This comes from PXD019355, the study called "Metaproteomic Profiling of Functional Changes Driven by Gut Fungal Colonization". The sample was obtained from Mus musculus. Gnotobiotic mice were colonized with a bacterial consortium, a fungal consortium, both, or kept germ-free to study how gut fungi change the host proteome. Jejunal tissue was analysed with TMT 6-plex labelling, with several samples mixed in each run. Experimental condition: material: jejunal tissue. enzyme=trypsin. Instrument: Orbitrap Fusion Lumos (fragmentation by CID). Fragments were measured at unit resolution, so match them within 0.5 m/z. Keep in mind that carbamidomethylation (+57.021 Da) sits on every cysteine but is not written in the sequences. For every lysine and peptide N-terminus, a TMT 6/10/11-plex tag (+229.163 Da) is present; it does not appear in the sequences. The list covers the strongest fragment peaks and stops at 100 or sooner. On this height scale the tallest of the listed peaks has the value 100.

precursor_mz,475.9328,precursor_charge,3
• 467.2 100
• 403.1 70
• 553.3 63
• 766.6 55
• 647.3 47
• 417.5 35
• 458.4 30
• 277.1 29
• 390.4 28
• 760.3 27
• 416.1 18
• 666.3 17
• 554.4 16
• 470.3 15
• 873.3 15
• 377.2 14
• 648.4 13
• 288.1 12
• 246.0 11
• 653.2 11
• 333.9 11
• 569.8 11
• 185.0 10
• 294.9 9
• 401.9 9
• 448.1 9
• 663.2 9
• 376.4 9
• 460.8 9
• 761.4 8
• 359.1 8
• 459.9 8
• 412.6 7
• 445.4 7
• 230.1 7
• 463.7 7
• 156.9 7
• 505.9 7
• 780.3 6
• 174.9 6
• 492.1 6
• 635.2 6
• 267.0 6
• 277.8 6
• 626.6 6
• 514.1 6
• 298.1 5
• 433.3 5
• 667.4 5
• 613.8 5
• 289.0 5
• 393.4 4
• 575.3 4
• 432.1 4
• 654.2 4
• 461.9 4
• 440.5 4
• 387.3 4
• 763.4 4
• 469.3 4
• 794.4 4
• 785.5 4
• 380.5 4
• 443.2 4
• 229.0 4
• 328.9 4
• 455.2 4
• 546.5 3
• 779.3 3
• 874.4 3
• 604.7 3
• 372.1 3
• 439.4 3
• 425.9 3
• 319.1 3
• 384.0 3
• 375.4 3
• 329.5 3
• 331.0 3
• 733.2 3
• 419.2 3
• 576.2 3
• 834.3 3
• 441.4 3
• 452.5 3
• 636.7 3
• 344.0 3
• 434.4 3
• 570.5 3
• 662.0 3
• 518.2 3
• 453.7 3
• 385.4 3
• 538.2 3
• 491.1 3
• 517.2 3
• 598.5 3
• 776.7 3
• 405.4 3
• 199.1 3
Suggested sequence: AACDLLHQLR
Reliability: almost certain, 99%
PTMs: only the fixed ones; Formula: C58[13C]4H105N18[15N]O17S; Calculated mass: 1424.7761 Da; Matched intensity: 33%; Bond coverage: 6 of 9; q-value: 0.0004; From protein: Adenine phosphoribosyltransferase (Aprt, P08030); Organism: Mus musculus; Stretches of unproven order: A1-C3, L9-R10
Fragment ions: 553.3: y_4, 647.3: b_4, 277.1: y_4²⁺, 390.4: y_6²⁺, 760.3: b_5, 416.1: y_3, 666.3: y_5, 554.4: y_4+i, 873.3: b_6, 648.4: b_4+i, 288.1: y_2, 333.9: y_5²⁺, 569.8: b_8²⁺, 448.1: y_7²⁺, 761.4: b_5+i, 667.4: y_5+i, 874.4: b_6+i